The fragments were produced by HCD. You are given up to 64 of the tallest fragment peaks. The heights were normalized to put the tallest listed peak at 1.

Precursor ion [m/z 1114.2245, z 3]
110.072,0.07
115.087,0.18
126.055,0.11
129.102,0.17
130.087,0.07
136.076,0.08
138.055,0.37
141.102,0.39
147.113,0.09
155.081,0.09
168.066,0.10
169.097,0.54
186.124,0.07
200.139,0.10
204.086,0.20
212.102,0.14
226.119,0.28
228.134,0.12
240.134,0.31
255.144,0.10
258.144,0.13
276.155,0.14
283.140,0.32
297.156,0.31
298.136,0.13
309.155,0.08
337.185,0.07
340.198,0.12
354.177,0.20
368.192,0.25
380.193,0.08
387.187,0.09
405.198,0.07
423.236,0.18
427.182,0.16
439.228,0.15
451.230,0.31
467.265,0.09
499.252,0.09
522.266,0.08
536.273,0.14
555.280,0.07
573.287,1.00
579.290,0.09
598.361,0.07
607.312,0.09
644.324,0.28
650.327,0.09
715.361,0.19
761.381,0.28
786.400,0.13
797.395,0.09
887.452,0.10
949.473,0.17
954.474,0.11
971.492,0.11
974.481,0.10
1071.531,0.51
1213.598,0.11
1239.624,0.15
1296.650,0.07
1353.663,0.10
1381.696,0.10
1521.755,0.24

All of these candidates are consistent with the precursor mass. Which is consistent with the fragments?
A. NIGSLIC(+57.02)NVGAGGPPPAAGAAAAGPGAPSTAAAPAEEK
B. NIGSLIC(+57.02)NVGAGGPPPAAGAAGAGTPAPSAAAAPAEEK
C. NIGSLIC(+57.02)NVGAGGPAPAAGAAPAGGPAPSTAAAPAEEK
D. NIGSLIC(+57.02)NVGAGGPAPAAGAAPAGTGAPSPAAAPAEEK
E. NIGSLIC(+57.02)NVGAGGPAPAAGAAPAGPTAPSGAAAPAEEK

C. Matched b and y ions: 17 for A, 11 for B, 21 for C, 16 for D and 16 for E.

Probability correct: 99%
Fragment ions:
129.102  y1-H2O
130.087  y1-NH3
141.102  int(PA-CO)
147.113  y1
155.081  int(GP)
169.097  int(PA)
200.139  a2
212.102  int(GGP)
226.119  int(GPA)
228.134  b2
240.134  int(APA)
258.144  y2-H2O
276.155  y2
283.140  int(AGGP)
297.156  int(PAAG)
337.185  int(PAPA)
354.177  b4-H2O
368.192  int(PAAGA)
380.193  int(PAGGP)
387.187  y3-H2O
405.198  y3
427.182  int(PAEE)
439.228  int(PAAGAA)
451.230  int(PAGGPA)
467.265  b5-H2O
499.252  int(PSTAAA)
536.273  y11++
555.280  y5-H2O
573.287  y5
598.361  b6
644.324  y6
715.361  y7
761.381  y17++
786.400  y8
887.452  y9
954.474  b9-NH3
971.492  b9
974.481  y10
1071.531  y11
1213.598  b13
1239.624  y13
1296.650  y14
1353.663  y15
1381.696  b15
1521.755  y17